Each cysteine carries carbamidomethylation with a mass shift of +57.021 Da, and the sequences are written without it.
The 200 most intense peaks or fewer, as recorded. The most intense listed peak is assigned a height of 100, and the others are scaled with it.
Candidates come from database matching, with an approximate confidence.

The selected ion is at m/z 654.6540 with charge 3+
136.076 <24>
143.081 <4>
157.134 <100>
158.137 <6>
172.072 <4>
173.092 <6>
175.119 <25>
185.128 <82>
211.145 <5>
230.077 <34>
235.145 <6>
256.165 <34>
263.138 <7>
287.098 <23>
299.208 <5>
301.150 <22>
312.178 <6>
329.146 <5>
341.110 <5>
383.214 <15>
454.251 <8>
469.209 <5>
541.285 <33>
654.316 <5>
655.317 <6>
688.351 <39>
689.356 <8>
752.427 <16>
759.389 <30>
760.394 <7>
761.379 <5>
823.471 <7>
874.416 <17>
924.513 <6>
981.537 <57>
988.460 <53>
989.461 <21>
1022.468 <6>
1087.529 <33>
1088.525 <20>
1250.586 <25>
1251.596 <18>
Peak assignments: imm Y (136.076), internal-AA (143.081), a2 (157.134), a2 iso1 (158.137), internal-NG (172.072), y1 (175.119), b2 (185.128), internal-ND (230.077), internal-VY-CO (235.145), b3 (256.165), internal-VY (263.138), internal-NGD (287.098), y2 (312.178), internal-VND (329.146), y3 (383.214), y4 (454.251), y5 (541.285), y6 (688.351), y6 iso1 (689.356), y7 (759.389), y7 iso1 (760.394), y8 (874.416), y9 (988.460), y9 iso1 (989.461), y10 (1087.529), y10 iso1 (1088.525), y11 (1250.586), y11 iso1 (1251.596)
Candidate sequences: {"ALAANGDVYVNDAFSAAHR": "99%"}
Molecular formula: C85H128N26O28; Precursor error: +0.5 ppm; Bond coverage: 13 of 18; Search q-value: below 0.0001; From protein: Phosphoglycerate kinase (pgk, B8H4J9); Location: 133-151; Protein's organism: Caulobacter vibrioides; Observed mass: 1960.940 Da

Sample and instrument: In terms of species, the sample is from Caulobacter vibrioides. The sample: strain: NA1000 derivative; material: cells; extract: anti-FLAG co-immunoprecipitation after formaldehyde crosslinking. Proteolysis: trypsin. Note that the data were acquired on Q Exactive Plus with HCD fragmentation.